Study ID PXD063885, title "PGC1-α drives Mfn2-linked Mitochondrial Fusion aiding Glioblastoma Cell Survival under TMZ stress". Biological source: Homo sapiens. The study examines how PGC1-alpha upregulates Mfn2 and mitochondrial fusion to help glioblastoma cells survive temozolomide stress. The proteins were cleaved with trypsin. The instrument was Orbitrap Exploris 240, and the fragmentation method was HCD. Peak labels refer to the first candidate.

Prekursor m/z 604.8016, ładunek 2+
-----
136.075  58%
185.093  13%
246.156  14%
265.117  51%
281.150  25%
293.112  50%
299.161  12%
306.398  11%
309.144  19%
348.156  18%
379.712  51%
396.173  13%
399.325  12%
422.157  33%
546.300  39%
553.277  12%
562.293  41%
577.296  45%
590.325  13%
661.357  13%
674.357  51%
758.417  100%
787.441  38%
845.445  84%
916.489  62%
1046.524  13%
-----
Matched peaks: [(246.16, "y(2)"), (546.30, "y(5)"), (674.36, "y(6)"), (787.44, "y(7)"), (916.49, "y(8)"), (293.11, "b(2)"), (422.16, "b(3)"), (265.12, "a(2)"), (136.08, "imm Y")]
Best match: YEELQQTAGR[+14.0157]
Probability correct: 0.85
Modified residues: methylation on R10
Calculated monoisotopic mass: 1207.5833 Da
Error: +4.4 ppm
Matched intensity: 44%
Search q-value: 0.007
Taxon: Homo sapiens
Precursor neutral mass: 1207.589 Da